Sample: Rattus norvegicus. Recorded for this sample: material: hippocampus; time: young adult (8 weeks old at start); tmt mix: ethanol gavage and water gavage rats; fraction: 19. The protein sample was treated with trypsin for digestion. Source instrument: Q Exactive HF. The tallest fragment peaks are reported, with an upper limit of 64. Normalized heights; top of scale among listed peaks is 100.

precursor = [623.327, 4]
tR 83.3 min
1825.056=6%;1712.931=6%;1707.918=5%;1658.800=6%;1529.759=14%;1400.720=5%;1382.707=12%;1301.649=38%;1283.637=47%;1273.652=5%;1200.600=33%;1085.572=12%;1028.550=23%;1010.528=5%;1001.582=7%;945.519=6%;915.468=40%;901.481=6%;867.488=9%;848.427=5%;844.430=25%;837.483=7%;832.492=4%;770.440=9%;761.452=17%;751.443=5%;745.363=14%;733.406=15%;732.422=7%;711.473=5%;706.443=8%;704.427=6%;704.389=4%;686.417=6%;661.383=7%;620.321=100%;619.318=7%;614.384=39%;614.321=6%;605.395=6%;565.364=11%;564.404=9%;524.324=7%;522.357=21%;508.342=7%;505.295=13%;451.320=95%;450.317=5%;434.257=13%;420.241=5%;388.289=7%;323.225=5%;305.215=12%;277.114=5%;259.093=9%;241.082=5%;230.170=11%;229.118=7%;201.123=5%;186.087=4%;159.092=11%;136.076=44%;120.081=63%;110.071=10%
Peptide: [TMTpro]-N[Deamidated]HGMVALGDTVEEAFYK[TMTpro], confident
Elemental formula: C99[13C]14H174N22[15N]4O34S
Intensity explained: 61%
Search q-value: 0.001
Order not fixed by the main ion series: H2-G3
Fragment matches:
1825.056=6% [?];1712.931=6% [?];1707.918=5% [?];1658.800=6% [b13];1529.759=14% [b12];1400.720=5% [b11];1382.707=12% [b11-H2O];1301.649=38% [b10];1283.637=47% [b10-H2O];1273.652=5% [a10];1200.600=33% [b9];1085.572=12% [b8];1028.550=23% [b7];1010.528=5% [?];1001.582=7% [?];945.519=6% [?];915.468=40% [b6];901.481=6% [?];867.488=9% [?];848.427=5% [?];844.430=25% [b5];837.483=7% [?];832.492=4% [y4];770.440=9% [?];761.452=17% [y3];751.443=5% [?];745.363=14% [b4];733.406=15% [?];732.422=7% [?];711.473=5% [?];706.443=8% [?];704.427=6% [?];704.389=4% [?];686.417=6% [?];661.383=7% [?];620.321=100% [?];619.318=7% [?];614.384=39% [y2];614.321=6% [b3];605.395=6% [?];565.364=11% [?];564.404=9% [?];524.324=7% [?];522.357=21% [?];508.342=7% [?];505.295=13% [?];451.320=95% [y1];450.317=5% [?];434.257=13% [?];420.241=5% [b1];388.289=7% [?];323.225=5% [?];305.215=12% [intact tag];277.114=5% [?];259.093=9% [internal EE];241.082=5% [internal EE-H2O];230.170=11% [?];229.118=7% [internal VE];201.123=5% [internal TV];186.087=4% [?];159.092=11% [?];136.076=44% [imm. Y];120.081=63% [imm. F];110.071=10% [imm. H]